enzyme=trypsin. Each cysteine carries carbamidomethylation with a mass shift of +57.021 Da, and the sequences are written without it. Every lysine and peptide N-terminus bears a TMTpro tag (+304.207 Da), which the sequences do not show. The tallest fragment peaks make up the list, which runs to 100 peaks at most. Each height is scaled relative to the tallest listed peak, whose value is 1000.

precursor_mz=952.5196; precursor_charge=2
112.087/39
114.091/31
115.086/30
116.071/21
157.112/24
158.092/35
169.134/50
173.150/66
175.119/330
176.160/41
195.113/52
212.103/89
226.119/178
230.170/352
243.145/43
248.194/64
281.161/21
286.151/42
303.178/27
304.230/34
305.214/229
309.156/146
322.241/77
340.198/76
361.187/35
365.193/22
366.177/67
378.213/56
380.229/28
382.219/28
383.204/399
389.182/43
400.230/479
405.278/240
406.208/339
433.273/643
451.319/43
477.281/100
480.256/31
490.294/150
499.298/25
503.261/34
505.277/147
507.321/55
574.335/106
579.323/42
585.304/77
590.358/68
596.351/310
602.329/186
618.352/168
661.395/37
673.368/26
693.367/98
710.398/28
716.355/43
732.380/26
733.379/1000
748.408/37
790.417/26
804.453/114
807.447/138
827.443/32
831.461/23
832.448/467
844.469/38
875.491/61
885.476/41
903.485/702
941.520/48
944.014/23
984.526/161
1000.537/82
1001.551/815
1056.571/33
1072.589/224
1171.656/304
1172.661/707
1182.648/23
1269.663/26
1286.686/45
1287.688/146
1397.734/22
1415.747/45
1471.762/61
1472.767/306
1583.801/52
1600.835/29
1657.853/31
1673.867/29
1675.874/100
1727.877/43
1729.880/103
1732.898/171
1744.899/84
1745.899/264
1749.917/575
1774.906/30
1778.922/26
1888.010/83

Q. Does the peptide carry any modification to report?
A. No modification to report.

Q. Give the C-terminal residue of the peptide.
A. Arginine, i.e. R.

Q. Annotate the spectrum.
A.
  733.379 b4
  1001.551 y9
  903.485 b6
  433.273 b1
  400.230 y3
  832.448 b5
  383.204 y3-NH3
  406.208 internal PPPN
  175.119 y1
  596.351 y5
  1171.656 y11
  405.278 a1
  305.214 intact tag
  1072.589 y10
  602.329 internal PPPNPV
  226.119 internal PQ
  618.352 b3
  984.526 y9-NH3
  490.294 b2
  505.277 internal PPNPV
  309.156 internal PPN
  807.447 y7
  804.453 a5
  693.367 y6-NH3
  212.103 internal PN
  1000.537 b7
  590.358 a3
  1471.762 y14
  875.491 a6
  195.113 internal PP
  1286.686 y12
  716.355 b4-NH3
  579.323 y5-NH3
  286.151 y2-NH3
  885.476 b6-H2O
  112.087 imm R-NH3
  158.092 y1-NH3
  503.261 internal PPPNP
  710.398 y6
  382.219 y3-H2O
  303.178 y2
  1269.663 y12-NH3
  790.417 y7-NH3
  499.298 y4
  944.014 prec-NH3++

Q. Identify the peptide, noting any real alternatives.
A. QGQDVAPPPNPVPQR, confident

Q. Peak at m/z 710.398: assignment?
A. m/z 710.398 = y6; the last 6 residues (NPVPQR), charge 1+.

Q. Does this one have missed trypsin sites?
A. There are none.